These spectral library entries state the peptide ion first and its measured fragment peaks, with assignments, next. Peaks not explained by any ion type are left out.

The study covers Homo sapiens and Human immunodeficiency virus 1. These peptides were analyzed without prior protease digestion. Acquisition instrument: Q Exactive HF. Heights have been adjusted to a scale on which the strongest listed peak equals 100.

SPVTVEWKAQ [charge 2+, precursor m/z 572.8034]
84.044 7 immonium E-H2O
84.081 21 immonium K-NH3
101.071 4 immonium Q
102.055 5 immonium E
130.050 13 y1-NH3
147.076 18 y1
157.097 66 a2
169.133 25 int(PV-CO)
173.128 22 int(VT-CO)
183.112 7 int(VT-H2O)
185.092 100 b2
197.128 19 int(PV)
201.086 5 y2-NH3
201.123 25 int(VT)
218.113 18 y2
229.118 6 int(VE)
266.149 24 b3-H2O
280.165 16 int(PVT-H2O)
284.160 56 b3
298.118 4 int(EW-H2O)
298.175 9 int(PVT)
315.181 33 int(WK)
316.129 6 int(EW)
330.165 11 int(TVE)
346.207 40 y3
367.197 47 b4-H2O
385.207 35 b4
426.212 6 int(EWK-H2O)
444.223 5 int(EWK)
456.281 4 a5
466.265 21 b5-H2O
484.276 7 b5
515.260 11 y4-NH3
516.245 12 int(TVEW)
532.287 60 y4
543.291 7 int(VEWK)
595.307 7 b6-H2O
643.319 11 y5-H2O
661.329 44 y5
760.396 37 y6
843.432 5 y7-H2O
861.444 80 y7
942.503 5 y8-H2O
960.511 23 y8
1039.554 11 y9-H2O
1057.564 26 y9
1144.592 7 p
Conf.: 99%

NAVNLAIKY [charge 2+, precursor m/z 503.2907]
72.081 79 immonium V
84.081 57 immonium K-NH3
86.097 70 immonium L/I
87.055 32 a1
136.076 34 immonium Y
143.118 9 int(AV-CO)
158.092 100 a2
169.061 3 b2-NH3
171.113 6 int(AV)
182.081 21 y1
186.087 79 b2
200.139 5 int(NL-CO)
214.118 8 int(VN)
228.134 15 int(NL)
242.187 16 int(IK)
257.161 4 a3
267.145 6 b3-H2O
268.129 13 b3-NH3
285.156 46 b3
293.150 6 y2-NH3
299.172 31 int(NLA)
310.176 59 y2
313.224 3 int(AIK)
327.203 7 int(VNL)
382.172 3 b4-NH3
398.240 15 int(AVNL)
399.198 3 b4
412.255 13 int(NLAI)
423.260 13 y3
494.297 20 y4
495.257 4 b5-NH3
512.283 3 b5
566.294 7 b6-NH3
583.320 5 b6
607.381 10 y5
679.379 2 b7-NH3
704.396 2 y6-NH3
721.424 30 y6
820.492 23 y7
Conf.: 99%

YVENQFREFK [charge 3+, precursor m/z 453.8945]
101.071 1 immonium Q
102.055 2 immonium E
120.081 9 immonium F
129.102 100 y1-H2O
130.086 4 y1-NH3
136.075 52 immonium Y
147.113 5 y1
235.144 26 a2
263.138 3 b2
294.181 8 y2
579.324 2 y4
726.392 4 y5
854.449 2 y6
951.467 2 y7-NH3
968.493 10 y7
1079.525 20 y8-H2O
1097.531 25 y8
1196.603 18 y9
Conf.: 99%